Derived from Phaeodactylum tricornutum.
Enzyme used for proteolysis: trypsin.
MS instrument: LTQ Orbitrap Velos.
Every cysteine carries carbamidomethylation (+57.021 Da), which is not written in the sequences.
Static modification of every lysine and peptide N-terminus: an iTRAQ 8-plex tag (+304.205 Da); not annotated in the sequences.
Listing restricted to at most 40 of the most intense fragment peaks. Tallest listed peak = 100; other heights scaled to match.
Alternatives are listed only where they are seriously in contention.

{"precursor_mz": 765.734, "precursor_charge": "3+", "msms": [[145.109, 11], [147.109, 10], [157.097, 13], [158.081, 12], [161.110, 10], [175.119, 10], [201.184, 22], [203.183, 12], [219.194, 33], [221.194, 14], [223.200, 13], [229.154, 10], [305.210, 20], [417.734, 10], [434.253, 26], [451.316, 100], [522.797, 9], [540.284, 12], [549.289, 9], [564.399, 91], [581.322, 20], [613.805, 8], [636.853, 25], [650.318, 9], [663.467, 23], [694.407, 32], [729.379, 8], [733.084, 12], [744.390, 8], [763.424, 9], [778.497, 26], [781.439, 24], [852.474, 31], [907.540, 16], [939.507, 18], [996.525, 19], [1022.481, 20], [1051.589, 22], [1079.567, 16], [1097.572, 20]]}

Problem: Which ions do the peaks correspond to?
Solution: 451.316 is y1; 564.399 is y2; 663.467 is y3; 778.497 is y4; 907.540 is y5; 1051.589 is y7; 434.253 is b1; 581.322 is b2; 694.407 is b3; 781.439 is b4; 852.474 is b5; 939.507 is b6; 996.525 is b7; 1097.572 is b8; 763.424 is b4-H2O; 1079.567 is b8-H2O; 305.210 is intact tag

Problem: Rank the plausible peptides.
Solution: EFLSASGTM[+15.9949]GSEDVIK
How sure: almost certain

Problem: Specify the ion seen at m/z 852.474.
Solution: It is b5 at m/z 852.474: the first 5 residues (EFLSA), charge 1+.

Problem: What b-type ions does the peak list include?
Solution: b1, b2, b3, b4, b5, b6, b7 and b8.

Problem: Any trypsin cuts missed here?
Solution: There are none.